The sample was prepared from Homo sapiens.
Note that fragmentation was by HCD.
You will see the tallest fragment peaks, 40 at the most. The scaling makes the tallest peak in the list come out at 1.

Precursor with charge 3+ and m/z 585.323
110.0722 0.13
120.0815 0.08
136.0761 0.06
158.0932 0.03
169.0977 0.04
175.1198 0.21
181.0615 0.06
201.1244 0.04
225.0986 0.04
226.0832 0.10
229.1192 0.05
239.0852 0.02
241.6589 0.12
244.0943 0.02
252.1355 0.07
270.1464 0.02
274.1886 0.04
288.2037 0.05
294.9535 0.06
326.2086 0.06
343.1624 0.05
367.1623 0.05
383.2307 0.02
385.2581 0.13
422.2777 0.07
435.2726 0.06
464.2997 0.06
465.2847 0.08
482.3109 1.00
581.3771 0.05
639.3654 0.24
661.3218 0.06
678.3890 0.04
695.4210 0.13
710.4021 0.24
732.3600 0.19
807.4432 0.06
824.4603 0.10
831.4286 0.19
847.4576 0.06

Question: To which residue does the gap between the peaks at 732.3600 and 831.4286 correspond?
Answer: They sit 99.0686 apart, and that matches valine (V) (residue mass 99.0684).

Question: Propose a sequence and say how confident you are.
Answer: DPATLYAVVENVPPLR, 99%

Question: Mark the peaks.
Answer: {"y4+": 482.3109, "y1+": 175.1198, "b8+": 831.4286, "b7+": 732.3600, "y6+": 695.4210, "y3+": 385.2581, "y4++": 241.6589, "internal-EN-H2O": 226.0832, "y7+": 824.4603, "y4-NH3+": 465.2847, "internal-PAT-H2O": 252.1355, "y4-H2O+": 464.2997, "immonium Y": 136.0761, "b6+": 661.3218, "y7-NH3+": 807.4432, "internal-VEN": 343.1624, "b4-H2O+": 367.1623, "internal-VE": 229.1192, "y2+": 288.2037, "y5+": 581.3771, "internal-PA": 169.0977, "internal-VE-CO": 201.1244, "y1-NH3+": 158.0932, "internal-PATL": 383.2307, "internal-PAT": 270.1464, "internal-EN": 244.0943}

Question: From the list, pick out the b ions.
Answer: b6, b7 and b8.

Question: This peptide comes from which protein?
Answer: Tumor necrosis factor receptor superfamily member 1A (TNFRSF1A, P19438), residues 355 to 370.